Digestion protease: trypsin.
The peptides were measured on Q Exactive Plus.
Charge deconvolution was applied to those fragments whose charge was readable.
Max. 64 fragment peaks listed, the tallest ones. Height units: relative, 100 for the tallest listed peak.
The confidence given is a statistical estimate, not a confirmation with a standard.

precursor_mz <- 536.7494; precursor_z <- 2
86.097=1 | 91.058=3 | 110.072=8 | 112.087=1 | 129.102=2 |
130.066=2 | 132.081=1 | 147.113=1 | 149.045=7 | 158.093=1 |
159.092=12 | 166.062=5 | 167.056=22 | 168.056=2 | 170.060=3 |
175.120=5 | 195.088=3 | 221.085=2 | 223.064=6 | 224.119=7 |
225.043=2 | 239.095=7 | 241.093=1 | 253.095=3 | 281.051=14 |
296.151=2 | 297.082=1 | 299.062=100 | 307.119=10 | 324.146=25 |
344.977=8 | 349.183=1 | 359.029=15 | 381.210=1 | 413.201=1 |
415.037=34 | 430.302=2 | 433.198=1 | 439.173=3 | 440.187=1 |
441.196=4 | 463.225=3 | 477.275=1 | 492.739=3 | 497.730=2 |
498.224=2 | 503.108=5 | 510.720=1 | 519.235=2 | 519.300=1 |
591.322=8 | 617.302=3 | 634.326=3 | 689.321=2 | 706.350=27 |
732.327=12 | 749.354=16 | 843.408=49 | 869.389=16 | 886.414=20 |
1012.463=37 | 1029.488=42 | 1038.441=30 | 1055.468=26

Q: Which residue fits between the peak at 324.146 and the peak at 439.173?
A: gap=115.027; residue=aspartate (D); residue mass=115.027

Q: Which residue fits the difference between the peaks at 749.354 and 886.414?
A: gap=137.060; residue=histidine (H); residue mass=137.059

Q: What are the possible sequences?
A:
* WHDK[Carbamyl]NSSR [very likely, 90%]

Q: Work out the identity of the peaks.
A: 175.120 y1; 349.183 y3; 463.225 y4; 634.326 y5; 749.354 y6; 886.414 y7; 324.146 b2; 439.173 b3; 158.093 y1-NH3; 617.302 y5-NH3; 732.327 y6-NH3; 869.389 y7-NH3; 296.151 a2; 110.072 H immonium; 112.087 R-NH3 immonium; 159.092 W immonium

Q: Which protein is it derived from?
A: Bifunctional glucose-1-phosphatase/inositol phosphatase (agp, A0A7H8UID6), residues 347 to 354.

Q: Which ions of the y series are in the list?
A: y1, y3, y4, y5, y6 and y7.